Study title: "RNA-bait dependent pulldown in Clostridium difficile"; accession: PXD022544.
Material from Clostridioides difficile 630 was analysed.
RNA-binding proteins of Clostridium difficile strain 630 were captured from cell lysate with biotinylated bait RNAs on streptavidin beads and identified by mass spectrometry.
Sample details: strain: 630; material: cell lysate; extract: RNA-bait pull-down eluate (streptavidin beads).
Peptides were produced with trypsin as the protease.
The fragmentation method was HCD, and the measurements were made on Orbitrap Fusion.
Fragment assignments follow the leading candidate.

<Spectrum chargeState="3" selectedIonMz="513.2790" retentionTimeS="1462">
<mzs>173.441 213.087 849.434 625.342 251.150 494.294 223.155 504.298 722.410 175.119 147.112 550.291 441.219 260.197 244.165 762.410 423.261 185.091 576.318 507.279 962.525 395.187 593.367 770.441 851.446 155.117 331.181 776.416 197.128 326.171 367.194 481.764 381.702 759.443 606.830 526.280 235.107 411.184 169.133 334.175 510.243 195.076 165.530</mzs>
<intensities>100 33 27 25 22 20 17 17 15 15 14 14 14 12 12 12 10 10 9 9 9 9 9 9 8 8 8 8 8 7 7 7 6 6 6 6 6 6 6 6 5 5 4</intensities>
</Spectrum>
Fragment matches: 175.119: y1, 441.219: y3, 625.342: y5, 762.410: y6, 381.702: y6(2+), 849.434: y7, 962.525: y8, 481.764: y8(2+), 550.291: y9(2+), 606.830: y10(2+), 213.087: b2, 326.171: b3, 576.318: b5, 776.416: b7, 195.076: b2-H2O, 185.091: a2, 507.279: prec-H2O(3+)
Best hit: (+26)-EGLLHISHIAHER
Assignment confidence: 0.85
Competing matches: something else 0.15
Calculated mass: 1536.8161 Da | Backbone bonds with an ion: 9 of 12 | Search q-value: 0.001 | Protein's organism: Clostridioides difficile